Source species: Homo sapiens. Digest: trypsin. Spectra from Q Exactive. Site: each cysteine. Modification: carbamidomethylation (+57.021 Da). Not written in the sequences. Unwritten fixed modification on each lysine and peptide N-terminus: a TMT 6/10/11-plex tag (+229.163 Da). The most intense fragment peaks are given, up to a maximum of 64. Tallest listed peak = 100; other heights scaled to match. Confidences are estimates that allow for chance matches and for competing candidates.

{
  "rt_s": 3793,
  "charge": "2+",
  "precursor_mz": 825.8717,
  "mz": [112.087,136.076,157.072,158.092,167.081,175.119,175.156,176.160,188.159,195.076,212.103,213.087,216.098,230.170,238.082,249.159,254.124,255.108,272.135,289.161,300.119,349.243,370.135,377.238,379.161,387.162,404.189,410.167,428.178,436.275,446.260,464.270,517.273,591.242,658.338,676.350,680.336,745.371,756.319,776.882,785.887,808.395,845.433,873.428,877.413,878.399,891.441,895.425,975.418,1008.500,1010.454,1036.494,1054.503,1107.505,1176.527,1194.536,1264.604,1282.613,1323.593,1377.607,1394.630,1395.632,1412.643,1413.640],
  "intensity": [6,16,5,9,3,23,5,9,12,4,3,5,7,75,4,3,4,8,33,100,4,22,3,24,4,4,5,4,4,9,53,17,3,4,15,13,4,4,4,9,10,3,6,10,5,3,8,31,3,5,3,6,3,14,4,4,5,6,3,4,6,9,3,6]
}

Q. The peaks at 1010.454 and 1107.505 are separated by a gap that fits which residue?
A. The difference is 97.051, which corresponds to proline (P), residue mass 97.053.

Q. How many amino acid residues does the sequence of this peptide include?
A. 11 residues in total.

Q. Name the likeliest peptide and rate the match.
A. FS(ph)PDSQYIDNR
P(correct): 99%

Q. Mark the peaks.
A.
mz,ion
289.16,y_2
230.17,whole tag
446.26,b_2-H3PO4
272.14,y_2-NH3
895.43,y_7
377.24,b_1
175.12,y_1
349.24,a_1
136.08,Imm-Y
658.34,b_4-H3PO4
1107.51,y_9
873.43,b_6-H3PO4
776.88,precursor-H3PO4++
158.09,y_1-NH3
216.10,internal-SQ
1036.49,b_7-H3PO4
112.09,Imm-R-NH3
213.09,internal-PD
404.19,y_3
1264.60,b_9-H3PO4
877.41,y_7-H2O
1176.53,y_10-H3PO4
745.37,b_5-H3PO4
680.34,y_5
379.16,internal-SQY
387.16,y_3-NH3
756.32,b_4
428.18,internal-PDSQ
300.12,internal-PDS
591.24,internal-PDSQY
878.40,y_7-NH3
517.27,y_4
808.40,y_6
1010.45,y_8

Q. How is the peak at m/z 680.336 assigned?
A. The peak at m/z 680.336 is assigned to y_5, which represents the last 5 residues (YIDNR), charge 1+.

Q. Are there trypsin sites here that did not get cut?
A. Missed cleavages: none.

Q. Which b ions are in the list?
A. b1 and b4.